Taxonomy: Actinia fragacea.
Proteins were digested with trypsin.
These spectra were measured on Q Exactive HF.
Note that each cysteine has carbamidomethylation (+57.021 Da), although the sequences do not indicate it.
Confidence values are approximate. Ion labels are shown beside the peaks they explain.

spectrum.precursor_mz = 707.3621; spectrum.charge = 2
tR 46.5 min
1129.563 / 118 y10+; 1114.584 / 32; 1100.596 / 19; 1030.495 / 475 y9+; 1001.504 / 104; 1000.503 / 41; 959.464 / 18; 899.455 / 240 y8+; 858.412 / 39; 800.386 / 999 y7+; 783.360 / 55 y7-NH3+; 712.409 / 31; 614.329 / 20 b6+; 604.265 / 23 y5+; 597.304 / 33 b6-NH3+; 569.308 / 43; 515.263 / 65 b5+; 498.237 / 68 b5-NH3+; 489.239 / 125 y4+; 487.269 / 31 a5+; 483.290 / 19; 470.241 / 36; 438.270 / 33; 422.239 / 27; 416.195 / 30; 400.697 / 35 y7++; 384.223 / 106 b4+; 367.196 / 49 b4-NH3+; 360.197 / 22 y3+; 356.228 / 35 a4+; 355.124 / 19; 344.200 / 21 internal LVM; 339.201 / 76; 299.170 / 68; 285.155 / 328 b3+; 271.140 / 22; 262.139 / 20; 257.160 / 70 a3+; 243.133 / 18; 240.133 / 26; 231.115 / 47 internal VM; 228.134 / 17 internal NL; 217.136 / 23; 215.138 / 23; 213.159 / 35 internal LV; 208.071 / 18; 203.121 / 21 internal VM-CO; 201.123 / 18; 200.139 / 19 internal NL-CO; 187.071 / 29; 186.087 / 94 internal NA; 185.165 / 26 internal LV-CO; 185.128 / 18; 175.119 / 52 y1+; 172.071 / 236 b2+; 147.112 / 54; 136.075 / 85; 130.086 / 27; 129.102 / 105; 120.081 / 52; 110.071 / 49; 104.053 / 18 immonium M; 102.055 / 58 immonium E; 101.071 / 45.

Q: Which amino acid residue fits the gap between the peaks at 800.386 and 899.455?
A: The gap equals 99.069 and corresponds to valine (V), which has a residue mass of 99.068.

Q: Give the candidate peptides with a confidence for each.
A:
  GNLVMVPVDENAR, 0.99